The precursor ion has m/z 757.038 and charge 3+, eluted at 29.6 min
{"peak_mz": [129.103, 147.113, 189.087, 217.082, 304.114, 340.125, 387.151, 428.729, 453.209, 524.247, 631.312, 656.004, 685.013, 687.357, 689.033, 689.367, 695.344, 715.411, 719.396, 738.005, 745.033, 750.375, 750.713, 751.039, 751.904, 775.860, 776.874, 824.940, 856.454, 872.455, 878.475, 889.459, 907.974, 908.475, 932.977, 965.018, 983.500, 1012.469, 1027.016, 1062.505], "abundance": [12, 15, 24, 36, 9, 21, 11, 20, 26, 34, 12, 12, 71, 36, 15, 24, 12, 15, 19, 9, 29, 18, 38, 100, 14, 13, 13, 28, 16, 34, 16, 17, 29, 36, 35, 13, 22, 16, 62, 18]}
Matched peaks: 751.04 parent-H2O+++; 685.01 y19+++; 1027.02 y19++; 217.08 b2; 687.36 y13++; 932.98 y17++; 824.94 y15++; 453.21 internal-SLHD; 189.09 a2; 983.50 y18++; 428.73 y8++; 719.40 y7; 889.46 y16++; 1012.47 b19++; 856.45 y8; 147.11 y1; 775.86 b14++; 656.00 y18+++; 129.10 y1-H2O; 387.15 b4-H2O; 304.11 b3
Sequence: SESTSEFKPGYSLHDTSVAVK (99%)
Elemental formula: C99H153N25O36; Intensity explained: 60%; Bond coverage: 10 of 20; Measured neutral mass: 2268.092 Da; Residues the ladder does not order: S1-E2, F7-K8, P9-L13, D15-A19

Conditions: Experimental condition: run type: standard. Fragmentation mode: HCD. Material: synthetic peptides.